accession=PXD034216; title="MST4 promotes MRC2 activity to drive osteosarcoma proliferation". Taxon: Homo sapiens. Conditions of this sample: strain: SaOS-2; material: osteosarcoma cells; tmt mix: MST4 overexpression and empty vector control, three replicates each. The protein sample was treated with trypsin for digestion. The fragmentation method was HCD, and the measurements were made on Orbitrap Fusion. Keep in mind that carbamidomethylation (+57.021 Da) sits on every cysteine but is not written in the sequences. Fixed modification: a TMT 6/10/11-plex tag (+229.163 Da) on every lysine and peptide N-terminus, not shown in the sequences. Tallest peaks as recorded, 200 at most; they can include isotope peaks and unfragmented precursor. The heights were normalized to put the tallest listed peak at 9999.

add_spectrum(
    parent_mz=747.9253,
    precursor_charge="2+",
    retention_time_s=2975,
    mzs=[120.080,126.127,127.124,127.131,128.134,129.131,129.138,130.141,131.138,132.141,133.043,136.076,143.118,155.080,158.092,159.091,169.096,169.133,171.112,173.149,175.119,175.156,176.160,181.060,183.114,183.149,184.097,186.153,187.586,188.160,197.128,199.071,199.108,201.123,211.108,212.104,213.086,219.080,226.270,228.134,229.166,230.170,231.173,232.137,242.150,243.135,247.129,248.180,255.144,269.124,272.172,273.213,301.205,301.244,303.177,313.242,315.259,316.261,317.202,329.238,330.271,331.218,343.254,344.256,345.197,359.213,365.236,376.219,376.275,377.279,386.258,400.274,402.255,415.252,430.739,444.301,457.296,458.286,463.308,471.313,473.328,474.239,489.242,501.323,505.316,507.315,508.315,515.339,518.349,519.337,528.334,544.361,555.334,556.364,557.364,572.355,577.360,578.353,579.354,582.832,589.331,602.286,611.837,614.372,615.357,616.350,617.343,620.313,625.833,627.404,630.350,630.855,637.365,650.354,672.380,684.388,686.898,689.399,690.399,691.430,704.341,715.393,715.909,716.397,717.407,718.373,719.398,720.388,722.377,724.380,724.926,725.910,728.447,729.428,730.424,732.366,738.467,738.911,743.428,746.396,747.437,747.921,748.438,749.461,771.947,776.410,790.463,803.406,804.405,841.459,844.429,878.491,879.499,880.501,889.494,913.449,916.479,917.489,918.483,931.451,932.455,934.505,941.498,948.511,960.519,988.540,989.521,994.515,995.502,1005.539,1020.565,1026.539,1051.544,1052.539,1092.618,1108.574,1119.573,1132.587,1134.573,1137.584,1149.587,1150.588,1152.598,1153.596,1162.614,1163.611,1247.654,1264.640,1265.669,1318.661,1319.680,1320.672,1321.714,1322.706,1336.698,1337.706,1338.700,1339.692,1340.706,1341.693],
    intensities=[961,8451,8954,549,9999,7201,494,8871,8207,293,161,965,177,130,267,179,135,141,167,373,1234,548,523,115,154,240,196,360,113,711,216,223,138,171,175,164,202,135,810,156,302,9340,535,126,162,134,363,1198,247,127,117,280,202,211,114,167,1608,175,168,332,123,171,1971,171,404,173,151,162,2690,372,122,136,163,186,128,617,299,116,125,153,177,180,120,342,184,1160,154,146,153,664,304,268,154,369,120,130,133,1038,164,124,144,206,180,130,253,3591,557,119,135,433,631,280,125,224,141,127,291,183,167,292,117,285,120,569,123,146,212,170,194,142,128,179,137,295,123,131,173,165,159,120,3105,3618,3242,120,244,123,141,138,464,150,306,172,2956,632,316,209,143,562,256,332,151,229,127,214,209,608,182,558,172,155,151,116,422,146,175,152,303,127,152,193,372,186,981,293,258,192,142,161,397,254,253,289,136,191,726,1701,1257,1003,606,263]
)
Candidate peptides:
- ITGN[Deamidated]MGLAMK: 99%
Precursor error: +0.6 ppm
Share of listed intensity explained: 66%
Backbone bonds with an ion: 8 of 9
Protein: Sterol carrier protein 2 (SCP2, P22307)
Protein positions: 525-534
Taxon: Homo sapiens
Order not fixed by the main ion series: M5-G6
Peak assignments:
m/z 126.127: reporter ion
m/z 127.124: reporter ion
m/z 127.131: reporter ion
m/z 128.134: reporter ion
m/z 129.131: reporter ion
m/z 129.138: reporter ion
m/z 130.141: reporter ion
m/z 131.138: reporter ion
m/z 132.141: reporter ion iso1
m/z 230.170: whole tag
m/z 231.173: whole tag iso1
m/z 242.150: internal-GLA
m/z 315.259: a1
m/z 316.261: a1 iso1
m/z 343.254: b1
m/z 344.256: b1 iso1
m/z 376.275: y1
m/z 377.279: y1 iso1
m/z 444.301: b2
m/z 473.328: a3
m/z 501.323: b3
m/z 507.315: y2
m/z 508.315: y2 iso1
m/z 578.353: y3
m/z 579.354: y3 iso1
m/z 616.350: b4
m/z 691.430: y4
m/z 738.911: prec-18^2+
m/z 747.921: prec^2+
m/z 804.405: b6
m/z 879.499: y6
m/z 880.501: y6 iso1
m/z 889.494: a7
m/z 917.489: b7
m/z 988.540: b8
m/z 994.515: y7
m/z 1051.544: y8
m/z 1052.539: y8 iso1
m/z 1119.573: b9
m/z 1134.573: y9-18
m/z 1152.598: y9
m/z 1153.596: y9 iso1